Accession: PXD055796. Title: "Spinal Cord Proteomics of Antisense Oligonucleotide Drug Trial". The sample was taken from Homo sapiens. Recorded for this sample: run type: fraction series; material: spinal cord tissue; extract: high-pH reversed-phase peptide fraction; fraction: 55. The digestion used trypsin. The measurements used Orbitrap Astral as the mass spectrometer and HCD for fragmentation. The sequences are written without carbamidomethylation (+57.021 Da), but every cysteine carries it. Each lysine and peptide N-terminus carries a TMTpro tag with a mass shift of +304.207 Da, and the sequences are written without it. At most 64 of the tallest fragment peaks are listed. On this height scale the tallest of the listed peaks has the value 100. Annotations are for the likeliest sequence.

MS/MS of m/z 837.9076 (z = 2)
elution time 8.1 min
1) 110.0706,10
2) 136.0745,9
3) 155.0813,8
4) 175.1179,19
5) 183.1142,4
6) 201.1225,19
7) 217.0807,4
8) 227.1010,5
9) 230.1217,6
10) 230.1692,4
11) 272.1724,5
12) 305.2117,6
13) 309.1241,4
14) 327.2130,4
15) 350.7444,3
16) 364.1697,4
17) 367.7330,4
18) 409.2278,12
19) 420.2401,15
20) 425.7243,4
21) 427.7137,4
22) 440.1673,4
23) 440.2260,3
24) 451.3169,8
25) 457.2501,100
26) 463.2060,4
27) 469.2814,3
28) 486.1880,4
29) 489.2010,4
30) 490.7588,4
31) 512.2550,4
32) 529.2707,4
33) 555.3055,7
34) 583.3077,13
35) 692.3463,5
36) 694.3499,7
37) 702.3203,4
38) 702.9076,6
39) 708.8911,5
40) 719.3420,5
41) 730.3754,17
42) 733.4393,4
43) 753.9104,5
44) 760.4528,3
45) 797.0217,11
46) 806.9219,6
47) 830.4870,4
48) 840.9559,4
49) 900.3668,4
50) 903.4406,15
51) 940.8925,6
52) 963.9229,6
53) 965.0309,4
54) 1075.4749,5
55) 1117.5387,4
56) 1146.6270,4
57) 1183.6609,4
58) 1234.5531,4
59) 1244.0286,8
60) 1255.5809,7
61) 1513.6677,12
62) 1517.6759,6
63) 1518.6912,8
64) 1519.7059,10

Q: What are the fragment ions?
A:
- Imm-Y, 136.07
- internal GP, 155.08
- y_1, 175.12
- internal PE, 227.10
- whole tag, 305.21
- b_1, 420.24
- y_4-NH3, 440.23
- y_4, 457.25
- a_2, 555.31
- b_2, 583.31
- y_6-NH3, 702.32
- y_6, 719.34
- b_3, 730.38
- y_9-NH3, 1075.47
- y_10, 1255.58

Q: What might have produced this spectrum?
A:
  DYFPEFDGPQR | confident

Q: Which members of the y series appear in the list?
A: y1, y4, y6 and y10.

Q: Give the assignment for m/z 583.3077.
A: That's b_2 at m/z 583.3077, in other words the first 2 residues (DY), charge 1+.

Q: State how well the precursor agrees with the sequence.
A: Since the calculated m/z is 837.9078, the error works out to -0.2 ppm.